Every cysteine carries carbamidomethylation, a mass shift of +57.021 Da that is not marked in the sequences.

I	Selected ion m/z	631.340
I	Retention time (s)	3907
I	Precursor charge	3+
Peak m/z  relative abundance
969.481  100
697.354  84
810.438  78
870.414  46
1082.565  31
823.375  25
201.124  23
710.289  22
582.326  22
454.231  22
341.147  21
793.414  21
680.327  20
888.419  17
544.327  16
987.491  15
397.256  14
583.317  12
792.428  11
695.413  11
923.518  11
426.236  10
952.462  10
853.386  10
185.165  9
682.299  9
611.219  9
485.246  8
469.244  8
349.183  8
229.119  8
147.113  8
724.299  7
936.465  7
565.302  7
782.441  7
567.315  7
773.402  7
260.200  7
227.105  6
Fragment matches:
147.11 y1
260.20 y2
397.26 y3
544.33 y4
773.40 y6
870.41 y7
969.48 y8
485.25 y8++
1082.57 y9
229.12 b2
583.32 b5
697.35 b6
349.18 b6++
810.44 b7
923.52 b8
853.39 y7-NH3
952.46 y8-NH3
565.30 b5-H2O
680.33 b6-NH3
792.43 b7-H2O
793.41 b7-NH3
201.12 a2
782.44 a7
227.11 internal-PE
341.15 internal-PEN
454.23 internal-PENI
469.24 internal-KPEN
567.32 internal-PENIL
Best match: DLKPENILVD[Dehydrated]NDFHIK, likely, 80%; or DLKPENILVDND[Dehydrated]FHIK, long shot, 5%
From protein: Receptor-interacting serine/threonine-protein kinase 1 (RIPK1, Q13546)

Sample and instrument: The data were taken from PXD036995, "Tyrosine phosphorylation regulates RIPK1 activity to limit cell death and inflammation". Species sampled: Homo sapiens. Sample details: strain: HEK293T; material: cells; genotype: overexpression of Flag-tagged human RIPK1; treatment: anti-Flag pull-down of Flag-RIPK1; extract: anti-Flag immunoprecipitate, in-gel tryptic digest. The enzyme used for digestion was trypsin. The instrument was Orbitrap Fusion, and the fragmentation method was HCD.